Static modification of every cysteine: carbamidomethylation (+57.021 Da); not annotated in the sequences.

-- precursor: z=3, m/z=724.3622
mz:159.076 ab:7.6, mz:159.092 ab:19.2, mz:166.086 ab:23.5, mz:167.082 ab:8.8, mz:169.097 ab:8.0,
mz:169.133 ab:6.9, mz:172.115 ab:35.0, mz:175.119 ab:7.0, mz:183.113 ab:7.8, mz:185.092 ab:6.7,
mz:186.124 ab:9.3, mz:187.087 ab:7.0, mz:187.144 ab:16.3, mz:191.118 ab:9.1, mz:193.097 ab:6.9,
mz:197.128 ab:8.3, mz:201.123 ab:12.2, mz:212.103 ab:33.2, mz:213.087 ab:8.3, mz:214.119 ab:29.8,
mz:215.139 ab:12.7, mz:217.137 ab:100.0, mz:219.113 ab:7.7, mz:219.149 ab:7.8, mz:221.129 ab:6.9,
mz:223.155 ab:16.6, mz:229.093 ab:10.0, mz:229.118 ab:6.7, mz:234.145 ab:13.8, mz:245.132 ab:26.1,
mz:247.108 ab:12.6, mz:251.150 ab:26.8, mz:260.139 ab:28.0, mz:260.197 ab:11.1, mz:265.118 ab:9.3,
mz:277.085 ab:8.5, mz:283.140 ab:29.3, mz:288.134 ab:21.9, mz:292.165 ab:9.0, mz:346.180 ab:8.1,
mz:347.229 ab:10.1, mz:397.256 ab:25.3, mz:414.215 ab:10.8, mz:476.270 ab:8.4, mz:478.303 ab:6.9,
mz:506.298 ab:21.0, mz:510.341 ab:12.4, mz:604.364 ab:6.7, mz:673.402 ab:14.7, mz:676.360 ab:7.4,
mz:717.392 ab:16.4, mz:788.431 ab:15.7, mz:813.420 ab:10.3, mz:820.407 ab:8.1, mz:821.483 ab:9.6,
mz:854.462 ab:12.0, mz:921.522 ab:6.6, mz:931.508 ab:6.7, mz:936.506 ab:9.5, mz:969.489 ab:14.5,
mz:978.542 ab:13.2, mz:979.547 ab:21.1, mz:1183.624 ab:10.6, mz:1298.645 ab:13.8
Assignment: MITWNNLDTLDSYKELSK [99%]
PTMs: none | Molecular formula: C96H151N23O32S | Monoisotopic mass: 2170.0616 Da | Precursor error: +1.4 ppm | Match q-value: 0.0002 | Observed mass: 2170.065 Da | Residues whose order the peaks leave open: M1-I2, N5-L7, T9-L10, S12-Y13, S17-K18
Marked peaks:
mz:159.076 ab:7.6 = unassigned, mz:159.092 ab:19.2 = imm W, mz:166.086 ab:23.5 = unassigned, mz:167.082 ab:8.8 = unassigned, mz:169.097 ab:8.0 = unassigned,
mz:169.133 ab:6.9 = unassigned, mz:172.115 ab:35.0 = unassigned, mz:175.119 ab:7.0 = unassigned, mz:183.113 ab:7.8 = unassigned, mz:185.092 ab:6.7 = unassigned,
mz:186.124 ab:9.3 = unassigned, mz:187.087 ab:7.0 = unassigned, mz:187.144 ab:16.3 = unassigned, mz:191.118 ab:9.1 = unassigned, mz:193.097 ab:6.9 = unassigned,
mz:197.128 ab:8.3 = unassigned, mz:201.123 ab:12.2 = unassigned, mz:212.103 ab:33.2 = unassigned, mz:213.087 ab:8.3 = unassigned, mz:214.119 ab:29.8 = unassigned,
mz:215.139 ab:12.7 = unassigned, mz:217.137 ab:100.0 = a2, mz:219.113 ab:7.7 = unassigned, mz:219.149 ab:7.8 = unassigned, mz:221.129 ab:6.9 = unassigned,
mz:223.155 ab:16.6 = unassigned, mz:229.093 ab:10.0 = unassigned, mz:229.118 ab:6.7 = unassigned, mz:234.145 ab:13.8 = y2, mz:245.132 ab:26.1 = b2,
mz:247.108 ab:12.6 = unassigned, mz:251.150 ab:26.8 = unassigned, mz:260.139 ab:28.0 = unassigned, mz:260.197 ab:11.1 = unassigned, mz:265.118 ab:9.3 = unassigned,
mz:277.085 ab:8.5 = unassigned, mz:283.140 ab:29.3 = unassigned, mz:288.134 ab:21.9 = unassigned, mz:292.165 ab:9.0 = unassigned, mz:346.180 ab:8.1 = b3,
mz:347.229 ab:10.1 = y3, mz:397.256 ab:25.3 = unassigned, mz:414.215 ab:10.8 = unassigned, mz:476.270 ab:8.4 = y4, mz:478.303 ab:6.9 = unassigned,
mz:506.298 ab:21.0 = unassigned, mz:510.341 ab:12.4 = unassigned, mz:604.364 ab:6.7 = y5, mz:673.402 ab:14.7 = unassigned, mz:676.360 ab:7.4 = unassigned,
mz:717.392 ab:16.4 = unassigned, mz:788.431 ab:15.7 = unassigned, mz:813.420 ab:10.3 = unassigned, mz:820.407 ab:8.1 = y14²⁺, mz:821.483 ab:9.6 = unassigned,
mz:854.462 ab:12.0 = y7, mz:921.522 ab:6.6 = unassigned, mz:931.508 ab:6.7 = unassigned, mz:936.506 ab:9.5 = unassigned, mz:969.489 ab:14.5 = y8,
mz:978.542 ab:13.2 = unassigned, mz:979.547 ab:21.1 = unassigned, mz:1183.624 ab:10.6 = y10, mz:1298.645 ab:13.8 = y11

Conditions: Material from Roseburia intestinalis L1-82 was analysed. Sample details: strain: L1-82; genome: PRJNA30005; medium: YCFA with 0.5% acetylated galactoglucomannan; time: mid-exponential phase. Digest: trypsin. The mass spectrometer used was Q Exactive, with HCD as the fragmentation method.